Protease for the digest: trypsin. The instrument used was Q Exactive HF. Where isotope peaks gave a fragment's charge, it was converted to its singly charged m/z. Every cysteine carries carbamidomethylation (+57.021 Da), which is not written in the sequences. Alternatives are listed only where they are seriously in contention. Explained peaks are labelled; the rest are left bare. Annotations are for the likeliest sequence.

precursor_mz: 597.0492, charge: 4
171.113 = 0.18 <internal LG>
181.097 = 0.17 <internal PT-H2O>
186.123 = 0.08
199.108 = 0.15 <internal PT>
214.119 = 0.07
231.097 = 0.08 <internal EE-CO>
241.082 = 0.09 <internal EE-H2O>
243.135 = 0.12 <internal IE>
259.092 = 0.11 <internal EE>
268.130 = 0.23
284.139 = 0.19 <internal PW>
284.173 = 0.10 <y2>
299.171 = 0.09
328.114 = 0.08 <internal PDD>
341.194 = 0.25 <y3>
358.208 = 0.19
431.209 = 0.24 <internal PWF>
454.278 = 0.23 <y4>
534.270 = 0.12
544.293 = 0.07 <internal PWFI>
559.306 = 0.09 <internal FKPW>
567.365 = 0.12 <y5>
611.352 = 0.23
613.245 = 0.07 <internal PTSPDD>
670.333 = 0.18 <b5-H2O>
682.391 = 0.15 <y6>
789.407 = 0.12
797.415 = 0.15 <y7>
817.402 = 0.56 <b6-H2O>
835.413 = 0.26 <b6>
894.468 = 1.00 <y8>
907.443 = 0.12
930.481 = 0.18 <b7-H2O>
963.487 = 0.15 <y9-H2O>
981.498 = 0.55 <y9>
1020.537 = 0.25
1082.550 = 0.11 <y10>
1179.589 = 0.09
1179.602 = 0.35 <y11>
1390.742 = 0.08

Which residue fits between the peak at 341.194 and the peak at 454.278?
The gap is 113.084, which matches leucine or isoleucine (L/I), residue mass 113.084.

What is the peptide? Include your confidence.
EFKPWFIEEPTSPDDILGHK (0.99)